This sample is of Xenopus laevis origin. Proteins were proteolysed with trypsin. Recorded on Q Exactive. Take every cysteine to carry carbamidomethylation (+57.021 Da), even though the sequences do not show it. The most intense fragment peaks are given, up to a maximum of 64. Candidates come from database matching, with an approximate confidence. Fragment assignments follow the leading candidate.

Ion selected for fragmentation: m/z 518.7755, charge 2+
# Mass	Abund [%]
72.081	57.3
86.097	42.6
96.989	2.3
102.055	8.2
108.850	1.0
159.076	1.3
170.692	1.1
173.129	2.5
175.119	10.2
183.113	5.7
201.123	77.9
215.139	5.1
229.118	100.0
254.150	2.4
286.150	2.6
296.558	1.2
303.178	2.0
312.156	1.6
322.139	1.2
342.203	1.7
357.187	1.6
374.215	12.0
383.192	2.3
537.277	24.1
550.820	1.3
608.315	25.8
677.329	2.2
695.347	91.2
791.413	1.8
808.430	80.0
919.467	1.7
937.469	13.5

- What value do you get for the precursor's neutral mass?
  1035.536 Da, the result of (m/z minus 1.00728) times 2.

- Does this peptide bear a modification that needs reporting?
  No, none.

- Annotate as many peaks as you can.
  {"175.119": "y1", "303.178": "y2", "374.215": "y3", "537.277": "y4", "608.315": "y5", "695.347": "y6", "808.430": "y7", "937.469": "y8", "229.118": "b2", "342.203": "b3", "286.150": "y2-NH3", "357.187": "y3-NH3", "919.467": "y8-H2O", "201.123": "a2", "159.076": "internal SA", "322.139": "internal SAY", "72.081": "imm V", "86.097": "imm L/I", "102.055": "imm E"}

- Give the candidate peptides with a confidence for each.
  #1 VEISAYAQR | 0.99

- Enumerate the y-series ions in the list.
  y1, y2, y3, y4, y5, y6, y7 and y8.

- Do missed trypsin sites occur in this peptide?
  Missed cleavages: none.

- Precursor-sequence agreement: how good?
  Error in ppm: +1.5 (calculated m/z 518.7747).

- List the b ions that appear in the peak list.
  b2 and b3.